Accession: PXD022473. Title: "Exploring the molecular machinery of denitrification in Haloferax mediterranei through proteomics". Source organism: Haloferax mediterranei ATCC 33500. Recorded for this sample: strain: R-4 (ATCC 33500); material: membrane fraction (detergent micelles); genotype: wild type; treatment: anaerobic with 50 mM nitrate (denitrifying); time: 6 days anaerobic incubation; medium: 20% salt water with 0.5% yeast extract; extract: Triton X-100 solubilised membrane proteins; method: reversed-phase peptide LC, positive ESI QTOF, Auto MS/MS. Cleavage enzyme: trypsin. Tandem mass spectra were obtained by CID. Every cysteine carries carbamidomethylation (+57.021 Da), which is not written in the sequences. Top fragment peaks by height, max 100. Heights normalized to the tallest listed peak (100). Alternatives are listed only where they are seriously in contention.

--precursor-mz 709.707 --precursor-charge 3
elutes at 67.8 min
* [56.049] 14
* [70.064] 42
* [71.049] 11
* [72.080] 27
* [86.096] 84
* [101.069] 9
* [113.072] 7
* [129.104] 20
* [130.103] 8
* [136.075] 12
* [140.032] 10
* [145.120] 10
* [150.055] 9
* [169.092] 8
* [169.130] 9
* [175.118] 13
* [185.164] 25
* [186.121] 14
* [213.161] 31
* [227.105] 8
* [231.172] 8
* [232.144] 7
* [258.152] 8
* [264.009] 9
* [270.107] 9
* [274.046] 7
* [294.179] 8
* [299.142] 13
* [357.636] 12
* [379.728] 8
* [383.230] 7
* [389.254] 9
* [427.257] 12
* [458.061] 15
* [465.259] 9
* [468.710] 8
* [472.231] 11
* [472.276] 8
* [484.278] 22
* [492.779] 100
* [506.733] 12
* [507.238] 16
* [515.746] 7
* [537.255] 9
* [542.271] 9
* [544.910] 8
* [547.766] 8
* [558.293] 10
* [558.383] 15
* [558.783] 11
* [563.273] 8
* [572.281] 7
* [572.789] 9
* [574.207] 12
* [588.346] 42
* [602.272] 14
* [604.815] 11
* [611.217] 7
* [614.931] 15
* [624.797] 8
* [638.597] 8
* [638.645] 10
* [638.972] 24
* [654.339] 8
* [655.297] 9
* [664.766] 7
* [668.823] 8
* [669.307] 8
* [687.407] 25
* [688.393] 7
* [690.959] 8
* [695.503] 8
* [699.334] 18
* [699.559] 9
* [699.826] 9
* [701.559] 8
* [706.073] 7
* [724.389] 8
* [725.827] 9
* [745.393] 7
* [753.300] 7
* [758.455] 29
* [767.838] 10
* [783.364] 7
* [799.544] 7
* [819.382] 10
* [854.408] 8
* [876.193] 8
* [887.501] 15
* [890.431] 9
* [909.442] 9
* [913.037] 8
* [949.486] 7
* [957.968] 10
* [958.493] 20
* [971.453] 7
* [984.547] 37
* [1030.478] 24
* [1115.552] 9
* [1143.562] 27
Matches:
#1 VLDSDREQSLPEAVAQTIR (0.99)
Mods: none
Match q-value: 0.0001
From protein: DtxR family transcriptional regulator (troR, I3R2Q1)
Species: Haloferax mediterranei
Order taken from the database: V1-L2, D3-Q8, A15-Q16, T17-I18
Peak annotations:
  70.064 Imm-P
  72.080 Imm-V
  86.096 Imm-L/I
  175.118 y1
  185.164 a2
  186.121 y3-H2O²⁺
  213.161 b2
  227.105 int. PE
  379.728 y7²⁺
  389.254 y3
  472.231 b8²⁺
  492.779 y9²⁺
  506.733 b9-H2O²⁺
  507.238 b9-NH3²⁺
  515.746 b9²⁺
  563.273 b10-H2O²⁺
  572.281 b10²⁺
  588.346 y5
  669.307 b6-NH3
  687.407 y6
  758.455 y7
  887.501 y8
  957.968 y17²⁺
  984.547 y9
  1030.478 b9
  1143.562 b10